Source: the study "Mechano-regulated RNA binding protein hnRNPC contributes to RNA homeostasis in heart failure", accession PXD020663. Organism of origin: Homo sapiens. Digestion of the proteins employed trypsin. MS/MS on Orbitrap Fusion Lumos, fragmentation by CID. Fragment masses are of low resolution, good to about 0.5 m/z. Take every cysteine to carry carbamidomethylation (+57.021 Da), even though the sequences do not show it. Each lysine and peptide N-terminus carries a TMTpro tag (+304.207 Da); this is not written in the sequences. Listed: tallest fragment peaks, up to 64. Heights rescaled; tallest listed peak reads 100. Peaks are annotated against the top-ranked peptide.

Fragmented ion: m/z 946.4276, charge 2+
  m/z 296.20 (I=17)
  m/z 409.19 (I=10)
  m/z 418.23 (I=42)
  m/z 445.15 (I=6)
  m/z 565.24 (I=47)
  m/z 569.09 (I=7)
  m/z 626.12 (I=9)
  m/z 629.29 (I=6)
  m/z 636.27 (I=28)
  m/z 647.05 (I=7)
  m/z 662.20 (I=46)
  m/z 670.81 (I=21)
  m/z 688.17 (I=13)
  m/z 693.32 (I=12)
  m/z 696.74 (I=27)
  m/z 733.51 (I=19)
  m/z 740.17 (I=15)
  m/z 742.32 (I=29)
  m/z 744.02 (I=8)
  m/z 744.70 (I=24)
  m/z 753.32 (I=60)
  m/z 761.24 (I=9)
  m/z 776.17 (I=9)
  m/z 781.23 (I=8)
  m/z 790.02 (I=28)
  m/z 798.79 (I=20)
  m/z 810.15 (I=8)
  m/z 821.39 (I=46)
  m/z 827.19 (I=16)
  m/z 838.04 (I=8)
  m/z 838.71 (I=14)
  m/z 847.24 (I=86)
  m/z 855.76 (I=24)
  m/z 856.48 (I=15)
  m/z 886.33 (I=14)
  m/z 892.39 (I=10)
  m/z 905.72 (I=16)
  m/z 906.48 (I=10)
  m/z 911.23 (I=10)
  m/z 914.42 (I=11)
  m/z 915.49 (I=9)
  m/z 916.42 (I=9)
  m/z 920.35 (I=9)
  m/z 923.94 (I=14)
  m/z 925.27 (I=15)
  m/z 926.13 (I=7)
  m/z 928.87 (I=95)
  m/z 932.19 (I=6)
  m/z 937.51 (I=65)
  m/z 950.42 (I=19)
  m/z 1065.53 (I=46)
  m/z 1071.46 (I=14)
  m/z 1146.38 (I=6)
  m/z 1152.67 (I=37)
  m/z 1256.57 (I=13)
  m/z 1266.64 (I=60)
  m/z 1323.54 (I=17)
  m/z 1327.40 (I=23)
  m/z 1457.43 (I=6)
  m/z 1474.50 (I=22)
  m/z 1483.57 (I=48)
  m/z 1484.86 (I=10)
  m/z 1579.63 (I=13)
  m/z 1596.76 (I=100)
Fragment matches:
296.20  y2 +NY
409.19  y3 +I
569.09  y4 +C
626.12  y5 +G
740.17  y6 +N
827.19  y7 +S
1071.46  y9 +ED
1256.57  y11 +GQ
1327.40  y12 +A
1474.50  y13 +M(+15.99)
418.23  b1 +L
565.24  b2 +M(+15.99)
636.27  b3 +A
693.32  b4 +G
821.39  b5 +Q
950.42  b6 +E
1065.53  b7 +D
1152.67  b8 +S
1266.64  b9 +N
1323.54  b10 +G
1483.57  b11 +C
1596.76  b12 +I
810.15  y7-NH3
925.27  y8-NH3
1457.43  y13-NH3
1579.63  b12-NH3
937.51  parent-H2O++
926.13  y8-NH3 isotope
Best match: LM(+15.99)AGQEDSNGCINY
P(correct): 99%
Modifications: oxidation on M2; Chemical formula: C71[13C]7H123N19[15N]2O29S2; Precursor mass error: -0.3 ppm; Intensity explained: 51%; Backbone bonds with an ion: 12 of 13; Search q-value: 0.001; Cleavage: one end was not made by the enzyme